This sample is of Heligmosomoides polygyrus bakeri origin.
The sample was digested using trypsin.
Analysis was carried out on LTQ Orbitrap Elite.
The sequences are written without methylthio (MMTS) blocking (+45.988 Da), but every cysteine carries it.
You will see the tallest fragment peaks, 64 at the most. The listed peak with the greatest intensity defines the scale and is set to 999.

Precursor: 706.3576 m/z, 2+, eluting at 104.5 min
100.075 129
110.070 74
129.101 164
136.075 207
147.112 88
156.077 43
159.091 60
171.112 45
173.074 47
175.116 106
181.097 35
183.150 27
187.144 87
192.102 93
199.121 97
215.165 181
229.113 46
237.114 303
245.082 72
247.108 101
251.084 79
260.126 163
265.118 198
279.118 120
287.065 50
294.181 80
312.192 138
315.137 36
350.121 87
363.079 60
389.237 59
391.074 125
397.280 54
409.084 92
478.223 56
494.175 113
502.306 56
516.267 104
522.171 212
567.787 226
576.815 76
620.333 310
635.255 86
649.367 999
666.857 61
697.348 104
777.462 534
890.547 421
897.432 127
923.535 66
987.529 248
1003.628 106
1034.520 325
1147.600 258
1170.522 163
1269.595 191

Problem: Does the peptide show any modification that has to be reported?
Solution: No, none to report.

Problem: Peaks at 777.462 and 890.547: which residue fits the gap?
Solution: Gap: 113.085 | Match: leucine or isoleucine (L/I) | Residue mass: 113.084

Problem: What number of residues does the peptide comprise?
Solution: 12 amino acid residues.

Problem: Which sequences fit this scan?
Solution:
#1 GDSCLLKPYLTR: 99%

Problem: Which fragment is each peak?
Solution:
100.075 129 unknown
110.070 74 unknown
129.101 164 unknown
136.075 207 imm. Y
147.112 88 unknown
156.077 43 unknown
159.091 60 unknown
171.112 45 unknown
173.074 47 unknown
175.116 106 y1
181.097 35 unknown
183.150 27 unknown
187.144 87 unknown
192.102 93 unknown
199.121 97 unknown
215.165 181 unknown
229.113 46 unknown
237.114 303 unknown
245.082 72 unknown
247.108 101 unknown
251.084 79 unknown
260.126 163 unknown
265.118 198 unknown
279.118 120 unknown
287.065 50 unknown
294.181 80 unknown
312.192 138 unknown
315.137 36 unknown
350.121 87 internal SCL
363.079 60 unknown
389.237 59 y6²⁺
391.074 125 b4-H2O
397.280 54 unknown
409.084 92 b4
478.223 56 unknown
494.175 113 a5
502.306 56 internal LKPY
516.267 104 unknown
522.171 212 b5
567.787 226 unknown
576.815 76 y9²⁺
620.333 310 y10²⁺
635.255 86 b6
649.367 999 y5
666.857 61 unknown
697.348 104 p-H2O²⁺
777.462 534 y6
890.547 421 y7
897.432 127 unknown
923.535 66 unknown
987.529 248 unknown
1003.628 106 y8
1034.520 325 unknown
1147.600 258 unknown
1170.522 163 unknown
1269.595 191 unknown